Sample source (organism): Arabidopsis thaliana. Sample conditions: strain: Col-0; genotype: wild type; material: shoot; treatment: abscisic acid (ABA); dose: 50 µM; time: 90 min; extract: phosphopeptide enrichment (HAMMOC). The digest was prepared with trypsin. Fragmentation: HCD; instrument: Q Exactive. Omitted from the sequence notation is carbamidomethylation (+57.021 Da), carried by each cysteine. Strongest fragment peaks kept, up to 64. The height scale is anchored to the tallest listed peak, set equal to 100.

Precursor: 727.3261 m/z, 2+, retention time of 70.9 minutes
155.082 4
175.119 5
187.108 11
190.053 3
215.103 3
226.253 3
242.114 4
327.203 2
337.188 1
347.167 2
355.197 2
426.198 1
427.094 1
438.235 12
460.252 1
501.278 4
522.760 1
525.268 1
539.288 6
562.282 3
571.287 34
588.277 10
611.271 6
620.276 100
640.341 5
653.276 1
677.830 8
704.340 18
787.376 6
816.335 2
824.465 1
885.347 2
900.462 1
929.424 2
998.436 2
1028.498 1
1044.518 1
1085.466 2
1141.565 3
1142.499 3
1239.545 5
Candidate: DVPGSLT[+79.9663]PM[+15.9949]LGDR [firm]
Monoisotopic mass: 1452.6320 Da
Precursor mass error: +3.9 ppm
Share of listed intensity explained: 81%
Backbone bonds with an ion: 9 of 12
Measured neutral mass: 1452.638 Da
Order not fixed by the main ion series: D1-V2, P8-M9, G11-D12
Marked peaks:
175.119 → y(1)
347.167 → y(3)
460.252 → y(4)
704.340 → y(6)
885.347 → y(7)
998.436 → y(8)
1085.466 → y(9)
1142.499 → y(10)
1239.545 → y(11)
620.276 → y(11)++
215.103 → b(2)
640.341 → y(6)-CH4SO
787.376 → y(7)-H3PO4
900.462 → y(8)-H3PO4
1044.518 → y(10)-H3PO4
522.760 → y(10)-H3PO4++
1141.565 → y(11)-H3PO4
571.287 → y(11)-H3PO4++
588.277 → y(11)-CH4SO++
611.271 → y(11)-H2O++
187.108 → a(2)
155.082 → int. PG
242.114 → int. PGS
355.197 → int. PGSL